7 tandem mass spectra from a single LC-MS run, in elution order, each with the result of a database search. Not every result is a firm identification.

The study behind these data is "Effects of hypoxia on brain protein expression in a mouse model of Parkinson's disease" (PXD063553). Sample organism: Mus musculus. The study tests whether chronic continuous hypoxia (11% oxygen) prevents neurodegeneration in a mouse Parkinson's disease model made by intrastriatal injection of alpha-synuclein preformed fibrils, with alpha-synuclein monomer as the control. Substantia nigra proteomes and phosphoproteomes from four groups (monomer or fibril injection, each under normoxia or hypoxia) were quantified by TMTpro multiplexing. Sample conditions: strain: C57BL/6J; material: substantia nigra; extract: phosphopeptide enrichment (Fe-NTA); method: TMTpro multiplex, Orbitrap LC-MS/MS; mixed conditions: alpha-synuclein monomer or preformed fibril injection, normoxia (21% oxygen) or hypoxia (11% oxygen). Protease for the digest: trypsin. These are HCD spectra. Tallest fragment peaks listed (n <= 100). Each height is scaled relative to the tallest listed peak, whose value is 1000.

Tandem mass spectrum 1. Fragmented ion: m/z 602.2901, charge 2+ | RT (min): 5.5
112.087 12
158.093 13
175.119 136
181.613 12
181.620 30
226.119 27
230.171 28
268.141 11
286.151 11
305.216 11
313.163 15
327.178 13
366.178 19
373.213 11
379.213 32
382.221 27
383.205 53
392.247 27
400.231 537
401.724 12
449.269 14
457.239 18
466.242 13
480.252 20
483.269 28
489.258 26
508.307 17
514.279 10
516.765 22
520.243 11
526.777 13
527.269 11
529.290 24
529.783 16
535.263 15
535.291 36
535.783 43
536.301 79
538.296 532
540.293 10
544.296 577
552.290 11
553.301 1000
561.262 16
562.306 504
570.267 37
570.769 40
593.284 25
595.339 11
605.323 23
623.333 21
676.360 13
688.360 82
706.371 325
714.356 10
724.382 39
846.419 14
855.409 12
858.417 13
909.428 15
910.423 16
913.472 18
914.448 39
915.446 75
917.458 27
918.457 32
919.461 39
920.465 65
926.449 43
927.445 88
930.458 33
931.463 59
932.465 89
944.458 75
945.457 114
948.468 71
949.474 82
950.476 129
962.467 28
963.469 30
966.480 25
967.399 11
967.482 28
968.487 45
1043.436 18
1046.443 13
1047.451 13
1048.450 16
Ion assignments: 112.087 = imm. R-NH3 | 158.093 = y1-NH3 | 175.119 = y1 | 286.151 = y2-NH3 | 305.216 = cleaved tag | 382.221 = y3-H2O | 383.205 = y3-NH3 | 392.247 = b1 | 400.231 = y3 | 449.269 = b2 | 483.269 = y4-H3PO4 | 508.307 = a3 | 536.301 = b3 | 553.301 = p-H3PO4 2+ | 593.284 = p-H2O 2+ | 595.339 = a4 | 605.323 = b4-H2O | 623.333 = b4 | 706.371 = b5-H3PO4 | 714.356 = y7-H3PO4
Assignment: (tmtpro)-SGSST(ph)PQR
How sure: secure
Mass error: +3.3 ppm | Backbone bonds with an ion: 6 of 7

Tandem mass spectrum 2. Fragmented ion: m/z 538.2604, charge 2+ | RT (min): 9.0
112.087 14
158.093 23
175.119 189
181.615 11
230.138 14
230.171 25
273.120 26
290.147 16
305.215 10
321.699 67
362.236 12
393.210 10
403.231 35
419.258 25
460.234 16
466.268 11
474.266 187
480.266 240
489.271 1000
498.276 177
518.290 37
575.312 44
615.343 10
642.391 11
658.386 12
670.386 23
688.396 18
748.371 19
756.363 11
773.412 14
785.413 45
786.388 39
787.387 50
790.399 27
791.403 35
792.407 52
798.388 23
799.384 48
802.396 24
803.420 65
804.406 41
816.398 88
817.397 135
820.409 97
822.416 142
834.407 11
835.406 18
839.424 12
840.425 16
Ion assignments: 112.087 = imm. R-NH3 | 158.093 = y1-NH3 | 175.119 = y1 | 273.120 = y2-NH3 | 290.147 = y2 | 305.215 = cleaved tag | 362.236 = b1 | 403.231 = y3 | 419.258 = b2 | 489.271 = p-H3PO4 2+ | 575.312 = b4-H3PO4 | 688.396 = b5-H3PO4 | 803.420 = b6-H3PO4
Assignment: (tmtpro)-GGSS(ph)LDR
How sure: uncertain
Alternative assignments: (tmtpro)-GGS(ph)SLDR (uncertain)
Positional isomers that this scan does not fully resolve.

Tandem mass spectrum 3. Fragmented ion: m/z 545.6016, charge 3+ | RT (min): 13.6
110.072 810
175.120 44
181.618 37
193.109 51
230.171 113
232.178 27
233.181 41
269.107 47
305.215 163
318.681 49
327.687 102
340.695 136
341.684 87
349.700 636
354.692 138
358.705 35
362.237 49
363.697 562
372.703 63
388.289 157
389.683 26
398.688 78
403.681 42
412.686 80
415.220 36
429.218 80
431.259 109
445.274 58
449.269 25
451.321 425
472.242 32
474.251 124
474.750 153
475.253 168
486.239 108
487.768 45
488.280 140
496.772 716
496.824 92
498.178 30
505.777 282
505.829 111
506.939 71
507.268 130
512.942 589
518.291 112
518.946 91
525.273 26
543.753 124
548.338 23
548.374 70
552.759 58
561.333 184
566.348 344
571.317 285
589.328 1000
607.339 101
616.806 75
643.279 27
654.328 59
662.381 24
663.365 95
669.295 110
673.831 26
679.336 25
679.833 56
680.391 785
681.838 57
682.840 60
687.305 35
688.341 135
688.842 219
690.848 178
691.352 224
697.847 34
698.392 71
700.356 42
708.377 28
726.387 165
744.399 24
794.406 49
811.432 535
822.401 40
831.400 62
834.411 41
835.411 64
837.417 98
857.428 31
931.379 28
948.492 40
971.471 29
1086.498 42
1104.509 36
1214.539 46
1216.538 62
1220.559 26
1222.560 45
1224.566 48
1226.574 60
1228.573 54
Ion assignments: 110.072 = imm. H | 269.107 = internal-HM | 305.215 = cleaved tag | 362.237 = b1 | 363.697 = b5-H3PO4 2+ | 403.681 = b5-H2O 2+ | 412.686 = b5 2+ | 429.218 = b6-H3PO4 2+ | 431.259 = b2-H3PO4 | 451.321 = y1 | 474.750 = y5 2+ | 475.253 = y5 2+ isotope | 486.239 = b7-H3PO4 2+ | 488.280 = b3-H3PO4 | 498.178 = internal-HMND | 512.942 = p-H3PO4 3+ | 525.273 = y6 2+ | 543.753 = b8-H3PO4 2+ | 548.338 = y2-H2O | 566.348 = y2 | 589.328 = b4-H3PO4 | 662.381 = y3-H2O | 663.365 = y3-NH3 | 669.295 = b4-H2O | 680.391 = y3 | 687.305 = b4 | 726.387 = b5-H3PO4 | 794.406 = y4-NH3 | 811.432 = y4 | 857.428 = b6-H3PO4 | 948.492 = y5 | 971.471 = b7-H3PO4 | 1086.498 = b8-H3PO4
Assignment: (tmtpro)-GS(ph)GTHMNDK(tmtpro)
How sure: secure
Mass error: +3.0 ppm | Backbone bonds with an ion: 7 of 8

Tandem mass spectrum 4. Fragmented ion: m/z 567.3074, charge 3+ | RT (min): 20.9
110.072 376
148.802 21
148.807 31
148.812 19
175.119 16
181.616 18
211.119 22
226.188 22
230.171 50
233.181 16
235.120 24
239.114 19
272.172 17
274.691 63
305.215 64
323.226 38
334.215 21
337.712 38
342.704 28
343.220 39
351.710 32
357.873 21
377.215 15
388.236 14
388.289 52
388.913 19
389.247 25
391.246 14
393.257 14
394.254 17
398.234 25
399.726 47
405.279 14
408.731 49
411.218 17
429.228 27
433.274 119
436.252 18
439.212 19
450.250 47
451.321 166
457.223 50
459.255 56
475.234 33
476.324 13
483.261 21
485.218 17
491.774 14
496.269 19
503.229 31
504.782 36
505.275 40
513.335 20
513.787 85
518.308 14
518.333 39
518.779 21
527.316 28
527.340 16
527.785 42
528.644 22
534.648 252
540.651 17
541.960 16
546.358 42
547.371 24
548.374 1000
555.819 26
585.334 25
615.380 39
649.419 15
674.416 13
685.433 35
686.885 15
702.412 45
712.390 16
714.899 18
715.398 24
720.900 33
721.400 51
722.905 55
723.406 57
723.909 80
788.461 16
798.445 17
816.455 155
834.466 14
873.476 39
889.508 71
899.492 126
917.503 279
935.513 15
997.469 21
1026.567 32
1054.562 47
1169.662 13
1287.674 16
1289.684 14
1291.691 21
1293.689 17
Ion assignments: 110.072 = imm. H | 211.119 = internal-TH-CO | 235.120 = internal-HP | 239.114 = internal-TH | 274.691 = y2 2+ | 305.215 = cleaved tag | 343.220 = y3 2+ | 405.279 = a1 | 433.274 = b1 | 451.321 = y1 | 527.785 = b7-H3PO4 2+ | 534.648 = p-H3PO4 3+ | 546.358 = b2 | 548.374 = y2 | 585.334 = y8-H3PO4 2+ | 615.380 = b3-H3PO4 | 685.433 = y3 | 702.412 = b4-H3PO4 | 816.455 = b5-H3PO4 | 917.503 = b6-H3PO4 | 997.469 = b6-H2O | 1054.562 = b7-H3PO4 | 1169.662 = y8-H3PO4
Assignment: (tmtpro)-QLS(ph)SNTHPK(tmtpro)
How sure: favoured
Alternative assignments: (tmtpro)-QLSS(ph)NTHPK(tmtpro) (outside chance)
Positional isomers that this scan does not fully resolve.

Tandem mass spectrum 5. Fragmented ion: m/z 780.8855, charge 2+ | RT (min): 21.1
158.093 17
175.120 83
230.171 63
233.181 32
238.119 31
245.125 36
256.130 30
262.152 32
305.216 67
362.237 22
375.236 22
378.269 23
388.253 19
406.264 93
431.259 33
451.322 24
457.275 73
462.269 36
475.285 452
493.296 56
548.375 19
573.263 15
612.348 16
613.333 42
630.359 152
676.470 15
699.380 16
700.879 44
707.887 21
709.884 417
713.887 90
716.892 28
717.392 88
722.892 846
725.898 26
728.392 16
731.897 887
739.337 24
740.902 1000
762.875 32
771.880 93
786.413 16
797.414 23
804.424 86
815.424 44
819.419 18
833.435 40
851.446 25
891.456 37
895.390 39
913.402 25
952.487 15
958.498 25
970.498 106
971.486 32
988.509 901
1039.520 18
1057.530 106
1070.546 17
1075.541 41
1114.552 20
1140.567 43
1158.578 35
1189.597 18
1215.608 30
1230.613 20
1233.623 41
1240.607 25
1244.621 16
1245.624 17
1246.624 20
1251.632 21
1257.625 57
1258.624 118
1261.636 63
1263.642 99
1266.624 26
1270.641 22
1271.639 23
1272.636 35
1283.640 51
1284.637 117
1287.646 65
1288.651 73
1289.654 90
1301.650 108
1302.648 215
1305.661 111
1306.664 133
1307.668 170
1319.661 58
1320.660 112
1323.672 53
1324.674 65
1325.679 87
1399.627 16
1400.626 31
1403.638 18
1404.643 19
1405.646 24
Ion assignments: 158.093 = y1-NH3 | 175.120 = y1 | 238.119 = internal-SPA-H2O | 245.125 = y2-NH3 | 256.130 = internal-SPA | 262.152 = y2 | 305.216 = cleaved tag | 375.236 = y3 | 378.269 = a1 | 406.264 = b1 | 462.269 = y4 | 475.285 = b2-H3PO4 | 573.263 = b2 | 612.348 = y6-H2O | 613.333 = y6-NH3 | 630.359 = y6 | 699.380 = y7-H2O | 717.392 = y7 | 731.897 = p-H3PO4 2+ | 739.337 = b4-H2O | 771.880 = p-H2O 2+ | 786.413 = y8-H2O | 804.424 = y8 | 833.435 = b6-H3PO4 | 891.456 = y9 | 913.402 = b6-H2O | 970.498 = y10-H2O | 971.486 = y10-NH3 | 988.509 = y10 | 1057.530 = y11-H3PO4
Assignment: (tmtpro)-TS(ph)PSSSPASLSR
How sure: secure
Mass error: +3.0 ppm | Backbone bonds with an ion: 10 of 11

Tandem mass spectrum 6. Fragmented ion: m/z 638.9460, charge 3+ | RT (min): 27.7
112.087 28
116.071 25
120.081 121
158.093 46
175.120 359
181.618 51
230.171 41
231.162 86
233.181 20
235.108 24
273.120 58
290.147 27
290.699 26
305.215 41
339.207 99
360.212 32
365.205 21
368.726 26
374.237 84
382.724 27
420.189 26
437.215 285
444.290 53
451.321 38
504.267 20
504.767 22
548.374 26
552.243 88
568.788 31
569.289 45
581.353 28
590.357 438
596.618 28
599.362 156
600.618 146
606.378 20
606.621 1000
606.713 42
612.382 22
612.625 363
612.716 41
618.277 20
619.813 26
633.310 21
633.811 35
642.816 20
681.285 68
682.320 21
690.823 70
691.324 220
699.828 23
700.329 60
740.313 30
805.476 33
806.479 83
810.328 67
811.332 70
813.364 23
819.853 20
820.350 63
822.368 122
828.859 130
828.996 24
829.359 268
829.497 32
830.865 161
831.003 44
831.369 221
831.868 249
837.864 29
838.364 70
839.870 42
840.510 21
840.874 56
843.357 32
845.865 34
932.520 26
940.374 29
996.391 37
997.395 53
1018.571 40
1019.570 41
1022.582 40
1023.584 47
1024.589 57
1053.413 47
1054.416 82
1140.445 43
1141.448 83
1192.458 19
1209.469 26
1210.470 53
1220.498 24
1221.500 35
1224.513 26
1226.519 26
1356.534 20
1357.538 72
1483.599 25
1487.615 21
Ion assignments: 112.087 = imm. R-NH3 | 120.081 = imm. F | 158.093 = y1-NH3 | 175.120 = y1 | 231.162 = b1 2+ | 273.120 = y2-NH3 | 290.147 = y2 | 305.215 = cleaved tag | 339.207 = b3-H3PO4 2+ | 382.724 = b4-H3PO4 2+ | 420.189 = y3-NH3 | 437.215 = y3 | 504.267 = b7-H3PO4 2+ | 504.767 = b7-H3PO4 2+ isotope | 552.243 = y4 | 568.788 = b8-H3PO4 2+ | 633.310 = b9-H3PO4 2+ | 681.285 = y5 | 690.823 = b10-H3PO4 2+ | 810.328 = y6 | 811.332 = y6 isotope | 996.391 = y8 | 1053.413 = y9 | 1140.445 = y10 | 1209.469 = y11-H3PO4 | 1356.534 = y12-H3PO4
Assignment: (tmtpro)-RFS(ph)SGGEEEDFDR
How sure: secure
Mass error: +2.3 ppm | Backbone bonds with an ion: 10 of 12

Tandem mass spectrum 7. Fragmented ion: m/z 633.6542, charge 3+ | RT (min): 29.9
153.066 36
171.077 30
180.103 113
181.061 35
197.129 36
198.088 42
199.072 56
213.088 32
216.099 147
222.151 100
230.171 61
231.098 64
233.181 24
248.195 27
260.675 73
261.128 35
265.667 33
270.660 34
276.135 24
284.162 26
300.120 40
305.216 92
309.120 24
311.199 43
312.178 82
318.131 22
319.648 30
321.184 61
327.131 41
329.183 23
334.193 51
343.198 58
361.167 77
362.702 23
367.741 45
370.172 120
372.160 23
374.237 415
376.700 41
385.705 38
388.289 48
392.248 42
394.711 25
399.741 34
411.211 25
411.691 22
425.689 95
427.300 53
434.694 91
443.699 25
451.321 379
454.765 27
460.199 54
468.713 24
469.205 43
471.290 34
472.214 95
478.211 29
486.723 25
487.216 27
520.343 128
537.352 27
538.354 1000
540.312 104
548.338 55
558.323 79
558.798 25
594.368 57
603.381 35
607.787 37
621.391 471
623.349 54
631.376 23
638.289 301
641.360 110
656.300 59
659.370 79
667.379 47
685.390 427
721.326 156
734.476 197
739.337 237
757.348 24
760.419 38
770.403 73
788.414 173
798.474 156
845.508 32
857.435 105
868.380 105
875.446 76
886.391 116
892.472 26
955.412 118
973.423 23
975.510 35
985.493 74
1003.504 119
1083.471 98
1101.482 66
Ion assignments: 198.088 = internal-SQ-H2O | 213.088 = internal-TE-H2O | 216.099 = internal-SQ | 231.098 = internal-TE | 260.675 = y2-H2O 2+ | 261.128 = internal-LM(ox) | 300.120 = internal-STE-H2O | 305.216 = cleaved tag | 311.199 = y3-CH4SO 2+ | 318.131 = internal-STE | 329.183 = internal-SQL | 334.193 = y3-H2O 2+ | 343.198 = y3 2+ | 367.741 = y4-CH4SO 2+ | 399.741 = y4 2+ | 451.321 = y1 | 454.765 = y5-H2O 2+ | 471.290 = b2-H3PO4 | 472.214 = b1 | 520.343 = y2-H2O | 538.354 = y2 | 558.323 = b3-H3PO4 | 621.391 = y3-CH4SO | 638.289 = b3-H2O | 656.300 = b3 | 659.370 = b4-H3PO4 | 667.379 = y3-H2O | 685.390 = y3 | 734.476 = y4-CH4SO | 739.337 = b4-H2O | 757.348 = b4 | 788.414 = b5-H3PO4 | 798.474 = y4 | 868.380 = b5-H2O | 875.446 = b6-H3PO4 | 886.391 = b5 | 955.412 = b6-H2O | 973.423 = b6 | 1003.504 = b7-H3PO4 | 1083.471 = b7-H2O | 1101.482 = b7
Assignment: (tmtpro)-S(ph)PSTESQLM(ox)SK(tmtpro)
How sure: secure
Mass error: +2.9 ppm | Backbone bonds with an ion: 9 of 10